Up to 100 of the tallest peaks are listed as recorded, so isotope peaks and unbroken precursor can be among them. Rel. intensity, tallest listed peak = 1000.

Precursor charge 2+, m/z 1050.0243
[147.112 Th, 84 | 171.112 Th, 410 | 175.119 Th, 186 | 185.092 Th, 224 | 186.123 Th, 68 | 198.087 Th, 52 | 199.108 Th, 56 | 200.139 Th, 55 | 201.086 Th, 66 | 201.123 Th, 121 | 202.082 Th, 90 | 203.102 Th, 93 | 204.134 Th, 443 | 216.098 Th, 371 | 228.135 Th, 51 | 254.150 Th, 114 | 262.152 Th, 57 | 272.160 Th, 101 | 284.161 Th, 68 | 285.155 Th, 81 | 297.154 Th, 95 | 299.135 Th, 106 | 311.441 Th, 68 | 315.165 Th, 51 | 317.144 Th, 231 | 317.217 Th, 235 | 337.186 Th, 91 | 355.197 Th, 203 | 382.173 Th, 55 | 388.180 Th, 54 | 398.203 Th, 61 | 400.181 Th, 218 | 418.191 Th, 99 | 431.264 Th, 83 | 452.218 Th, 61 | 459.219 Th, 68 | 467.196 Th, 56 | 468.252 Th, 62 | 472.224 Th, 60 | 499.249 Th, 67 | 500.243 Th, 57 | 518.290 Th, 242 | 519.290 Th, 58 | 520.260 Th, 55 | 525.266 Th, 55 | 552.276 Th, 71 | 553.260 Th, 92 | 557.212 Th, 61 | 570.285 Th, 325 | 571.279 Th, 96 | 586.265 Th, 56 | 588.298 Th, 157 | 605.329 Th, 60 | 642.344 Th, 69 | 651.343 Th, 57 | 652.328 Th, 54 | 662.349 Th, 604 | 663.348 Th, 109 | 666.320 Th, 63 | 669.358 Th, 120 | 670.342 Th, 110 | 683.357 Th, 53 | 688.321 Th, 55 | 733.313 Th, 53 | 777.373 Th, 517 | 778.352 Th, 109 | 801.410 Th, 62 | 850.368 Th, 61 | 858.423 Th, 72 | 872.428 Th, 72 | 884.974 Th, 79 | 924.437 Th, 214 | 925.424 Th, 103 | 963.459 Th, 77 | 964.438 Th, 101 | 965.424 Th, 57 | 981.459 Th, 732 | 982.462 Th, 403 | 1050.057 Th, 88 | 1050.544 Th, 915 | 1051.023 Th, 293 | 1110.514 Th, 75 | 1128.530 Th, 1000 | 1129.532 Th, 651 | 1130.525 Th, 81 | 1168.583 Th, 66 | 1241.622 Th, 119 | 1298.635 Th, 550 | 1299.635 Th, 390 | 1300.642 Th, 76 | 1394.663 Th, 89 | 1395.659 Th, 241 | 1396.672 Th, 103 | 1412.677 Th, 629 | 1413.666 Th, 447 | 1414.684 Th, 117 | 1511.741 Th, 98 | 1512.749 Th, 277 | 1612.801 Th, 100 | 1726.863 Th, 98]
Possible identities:
1. AVTTNTVNGIFGFDGSSNIGK - 99%
Formula: C91H143N25O32
Theoretical neutral mass: 2098.0331 Da
Error: +0.5 ppm
Share of listed intensity explained: 70%
Cleavages seen: 19 of 20
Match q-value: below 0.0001
Taxon: Phaeodactylum tricornutum
Order taken from the database: A1-V2
Assignments:
| m/z | ion |
|---|---|
| 1128.530 | y11 |
| 981.459 | y10 |
| 1129.532 | y11 13C |
| 1412.677 | y14 |
| 662.349 | y7 |
| 1298.635 | y13 |
| 777.373 | y8 |
| 204.134 | y2 |
| 171.112 | b2 |
| 982.462 | y10 13C |
| 1299.635 | y13 13C |
| 216.098 | internal TN |
| 570.285 | b6-H2O |
| 518.290 | y5 |
| 1395.659 | y14-NH3 |
| 317.217 | y3 |
| 317.144 | internal TTN |
| 185.092 | internal TT-H2O |
| 924.437 | y9 |
| 355.197 | b4-H2O |
| 588.298 | b6 |
| 201.123 | internal VT |
| 669.358 | b7-H2O |
| 1241.622 | y12 |
| 254.150 | b3-H2O |
| 670.342 | b7-NH3 |
| 663.348 | y7 13C |
| 299.135 | internal TTN-H2O |
| 1396.672 | y14-NH3 13C |
| 272.160 | b3 |
| 964.438 | y10-NH3 |
| 1612.801 | y16 |
| 418.191 | internal TTNT |
| 1511.741 | y15 |
| 1726.863 | y17 |
| 571.279 | b6-NH3 |
| 297.154 | internal NTV-H2O |
| 203.102 | internal TT |
| 202.082 | internal SN |
| 1394.663 | y14-H2O |
| 147.112 | y1 |
| 431.264 | y4 |
| 285.155 | internal NGI |
| 963.459 | y10-H2O |
| 1300.642 | y13 13C2 |
| 1110.514 | y11-H2O |
| 858.423 | b9 |
| 186.123 | y2-H2O |
| 801.410 | b8 |
| 605.329 | y6 |
| 519.290 | y5 13C |
| 200.139 | internal NI-CO |
| 198.087 | internal TN-H2O |
| 228.135 | internal NI |
| 315.165 | internal NTV |

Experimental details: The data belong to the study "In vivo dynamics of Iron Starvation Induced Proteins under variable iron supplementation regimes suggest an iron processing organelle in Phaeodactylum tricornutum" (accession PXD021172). The sample was sourced from Phaeodactylum tricornutum. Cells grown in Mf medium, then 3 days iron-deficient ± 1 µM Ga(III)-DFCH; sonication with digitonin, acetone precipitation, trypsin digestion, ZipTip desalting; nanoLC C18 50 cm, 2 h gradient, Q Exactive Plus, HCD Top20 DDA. Sample details: material: cells. The digestion used trypsin. The mass spectrometer used for acquisition was Q Exactive Plus.